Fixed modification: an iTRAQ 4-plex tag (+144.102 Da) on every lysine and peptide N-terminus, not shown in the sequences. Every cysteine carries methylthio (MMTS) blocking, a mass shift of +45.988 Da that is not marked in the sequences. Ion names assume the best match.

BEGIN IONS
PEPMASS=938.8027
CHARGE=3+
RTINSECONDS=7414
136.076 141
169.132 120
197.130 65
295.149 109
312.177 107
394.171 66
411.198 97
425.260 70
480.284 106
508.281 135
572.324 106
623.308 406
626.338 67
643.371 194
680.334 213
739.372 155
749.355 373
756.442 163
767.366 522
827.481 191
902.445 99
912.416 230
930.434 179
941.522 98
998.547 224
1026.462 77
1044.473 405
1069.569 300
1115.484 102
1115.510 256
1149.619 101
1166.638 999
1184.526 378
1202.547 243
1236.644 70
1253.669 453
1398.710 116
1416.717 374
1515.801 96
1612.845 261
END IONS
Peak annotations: y2 at 312.18, y3 at 425.26, y4 at 572.32, y5 at 643.37, y6 at 756.44, y7 at 827.48, y8 at 941.52, y9 at 998.55, y10 at 1069.57, y11 at 1166.64, y12 at 1253.67, y13 at 1416.72, y14 at 1515.80, y15 at 1612.85, b3 at 508.28, b4 at 623.31, b5 at 680.33, b6 at 767.37, b7 at 930.43, b8 at 1044.47, b9 at 1115.51, b10 at 1202.55, y2-NH3 at 295.15, y5-NH3 at 626.34, y11-NH3 at 1149.62, y12-NH3 at 1236.64, y13-H2O at 1398.71, b6-H2O at 749.36, b7-H2O at 912.42, b8-H2O at 1026.46, b10-H2O at 1184.53, a6 at 739.37, int. PAGNA at 411.20, Y immonium at 136.08
Suggested sequence: LSYDGSYNASPVYSPAGNAIAFIHR, probability 99%
Precursor mass error: -1.1 ppm; Intensity explained: 93%; Cleavages seen: 21 of 24; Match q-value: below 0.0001; Protein: Tol-Pal system protein TolB (tolB, B7J3G8); Protein positions: 321-345; Protein's organism: Acidithiobacillus ferrooxidans; Residues the ladder does not order: L1-Y3, H24-R25

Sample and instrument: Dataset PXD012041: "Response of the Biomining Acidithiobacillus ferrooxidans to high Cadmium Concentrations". Source organism: Acidithiobacillus ferrooxidans ATCC 53993. The study asks how the biomining acidophile Acidithiobacillus ferrooxidans ATCC 53993 copes with high cadmium concentrations. Cells grown without cadmium, cells adapted to 100 mM CdSO4 and cells given a 60 min shock in 75 mM CdSO4 were compared by iTRAQ 4-plex quantitative proteomics. The three labelled samples were pooled into one mix, which was injected three times as technical replicates. Sample details: strain: ATCC 53993; material: cells; itraq mix: control (114), adapted to 100 mM CdSO4 (115), 60 min shock in 75 mM CdSO4 (116). Protease: trypsin. Measurements were performed with TripleTOF 5600 as the instrument.